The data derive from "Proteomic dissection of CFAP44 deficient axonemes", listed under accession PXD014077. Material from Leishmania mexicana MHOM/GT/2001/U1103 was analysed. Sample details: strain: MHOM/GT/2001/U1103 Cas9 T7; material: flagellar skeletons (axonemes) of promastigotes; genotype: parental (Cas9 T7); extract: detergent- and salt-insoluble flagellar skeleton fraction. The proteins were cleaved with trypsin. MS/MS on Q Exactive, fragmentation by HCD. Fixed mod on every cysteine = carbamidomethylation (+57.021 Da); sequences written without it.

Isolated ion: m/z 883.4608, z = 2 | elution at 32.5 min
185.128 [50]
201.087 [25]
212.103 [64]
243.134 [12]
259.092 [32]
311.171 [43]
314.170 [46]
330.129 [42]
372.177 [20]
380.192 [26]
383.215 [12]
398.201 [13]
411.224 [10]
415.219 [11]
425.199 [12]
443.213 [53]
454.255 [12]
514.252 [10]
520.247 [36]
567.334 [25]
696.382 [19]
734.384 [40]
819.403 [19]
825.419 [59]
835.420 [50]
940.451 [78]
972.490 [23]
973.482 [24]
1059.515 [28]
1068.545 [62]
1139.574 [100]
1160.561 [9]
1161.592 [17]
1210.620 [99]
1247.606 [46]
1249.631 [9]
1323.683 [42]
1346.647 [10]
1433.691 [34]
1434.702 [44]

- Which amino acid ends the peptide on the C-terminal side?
  It is arginine (R).

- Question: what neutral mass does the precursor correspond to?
  It is 1764.907 Da, since (m/z − 1.00728) × 2 gives that value.

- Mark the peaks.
  y3: 383.22
y4: 454.26
y5: 567.33
y6: 696.38
y7: 825.42
y8: 940.45
y9: 1068.55
y10: 1139.57
y11: 1210.62
y12: 1323.68
b2: 185.13
b3: 314.17
b4: 443.21
b4-H2O: 425.20
a4: 415.22
int AE: 201.09
int EL: 243.13
int EE: 259.09
int AEE: 330.13
int EEL: 372.18

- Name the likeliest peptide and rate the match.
  LAEELAAKDEELAAHR
Probability correct: 99%

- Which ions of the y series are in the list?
  y3, y4, y5, y6, y7, y8, y9, y10, y11 and y12.